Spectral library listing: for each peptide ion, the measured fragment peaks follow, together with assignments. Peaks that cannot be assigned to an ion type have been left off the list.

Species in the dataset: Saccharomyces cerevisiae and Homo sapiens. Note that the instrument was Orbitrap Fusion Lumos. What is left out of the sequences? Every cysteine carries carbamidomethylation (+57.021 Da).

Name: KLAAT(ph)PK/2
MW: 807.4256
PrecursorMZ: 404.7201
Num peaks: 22
101.108 78 a1
129.102 999 y1-H2O
130.087 52 y1-NH3
147.113 158 y1
185.129 42 LA internal
214.192 32 a2
224.176 41 b2-H2O
225.160 57 b2-NH3
226.155 141 y2-H2O
242.187 46 b2
244.166 774 y2
327.203 220 y3-H3PO4
355.732 115 prec-H3PO4++
396.208 44 prec-NH3++
398.241 104 y4-H3PO4
467.298 171 b5-H3PO4
469.278 293 y5-H3PO4
496.219 31 y4
564.351 52 b6-H3PO4
567.255 393 y5
582.362 499 y6-H3PO4
680.339 345 y6
Reliability: firm